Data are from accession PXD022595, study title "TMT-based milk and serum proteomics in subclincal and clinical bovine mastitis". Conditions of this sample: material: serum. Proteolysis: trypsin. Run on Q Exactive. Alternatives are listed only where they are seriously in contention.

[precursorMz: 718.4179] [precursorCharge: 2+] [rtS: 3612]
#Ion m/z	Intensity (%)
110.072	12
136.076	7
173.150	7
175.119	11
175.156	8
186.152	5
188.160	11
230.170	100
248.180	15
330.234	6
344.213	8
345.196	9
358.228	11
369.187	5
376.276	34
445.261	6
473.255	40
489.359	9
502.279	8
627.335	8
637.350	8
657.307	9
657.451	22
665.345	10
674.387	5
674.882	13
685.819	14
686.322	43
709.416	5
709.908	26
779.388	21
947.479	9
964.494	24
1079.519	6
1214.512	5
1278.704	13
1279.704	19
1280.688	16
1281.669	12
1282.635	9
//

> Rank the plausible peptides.
(tmt)-NTGYNPALK(tmt) [99%]

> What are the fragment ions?
mz,ion
376.28,y1
489.36,y2
657.45,y4
344.21,b1
445.26,b2
502.28,b3
665.35,b4
779.39,b5
947.48,b7
637.35,a4
709.42,precursor-H2O++
709.91,precursor-NH3++
136.08,imm(Y)
230.17,whole tag

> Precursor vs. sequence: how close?
Expected m/z 718.4191; deviation -1.7 ppm.

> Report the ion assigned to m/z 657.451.
At m/z 657.451 the ion is y4, which denotes the last 4 residues (PALK), charge 1+.

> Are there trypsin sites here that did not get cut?
Zero.